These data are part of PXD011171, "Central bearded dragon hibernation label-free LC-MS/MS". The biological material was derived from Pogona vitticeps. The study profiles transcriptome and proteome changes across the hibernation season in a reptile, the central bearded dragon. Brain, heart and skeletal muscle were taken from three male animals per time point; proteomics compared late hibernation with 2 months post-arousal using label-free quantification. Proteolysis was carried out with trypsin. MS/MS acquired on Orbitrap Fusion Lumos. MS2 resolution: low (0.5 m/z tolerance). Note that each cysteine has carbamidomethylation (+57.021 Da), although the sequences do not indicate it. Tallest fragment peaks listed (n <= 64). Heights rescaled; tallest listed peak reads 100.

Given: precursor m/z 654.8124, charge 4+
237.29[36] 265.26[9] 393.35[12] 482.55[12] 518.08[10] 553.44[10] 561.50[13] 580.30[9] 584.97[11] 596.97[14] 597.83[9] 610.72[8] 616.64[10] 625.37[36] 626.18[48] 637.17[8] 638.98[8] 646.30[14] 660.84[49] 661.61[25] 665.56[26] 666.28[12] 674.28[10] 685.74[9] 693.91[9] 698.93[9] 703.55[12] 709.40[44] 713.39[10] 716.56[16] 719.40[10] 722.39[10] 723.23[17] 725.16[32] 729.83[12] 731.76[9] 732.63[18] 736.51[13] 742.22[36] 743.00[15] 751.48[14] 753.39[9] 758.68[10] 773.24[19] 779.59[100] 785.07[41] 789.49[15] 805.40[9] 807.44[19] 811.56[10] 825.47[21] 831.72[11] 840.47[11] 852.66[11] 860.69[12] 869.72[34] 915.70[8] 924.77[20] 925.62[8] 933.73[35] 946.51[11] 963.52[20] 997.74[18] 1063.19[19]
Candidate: TYQVMKQCEQAGSAAPSVFSRDR (99%)
Calculated mass: 2615.2221 Da; Mass error: -0.6 ppm; Backbone bonds with an ion: 14 of 22; Observed mass: 2615.220 Da; Residues whose order the peaks leave open: T1-Y2, P16-S17, V18-R23
Identified fragments: 237.29 (a2) | 265.26 (b2) | 393.35 (b3) | 553.44 (y10^2) | 584.97 (b9^2) | 596.97 (y11^2) | 625.37 (y12^2) | 660.84 (y13^2) | 665.56 (y18^3) | 709.40 (y19^3) | 725.16 (y14^2) | 742.22 (y20^3) | 751.48 (b6) | 779.59 (y6) | 785.07 (y21^3) | 789.49 (y15^2) | 869.72 (y16^2) | 933.73 (y17^2) | 946.51 (y8-17) | 963.52 (y8) | 997.74 (y18^2) | 1063.19 (y19^2)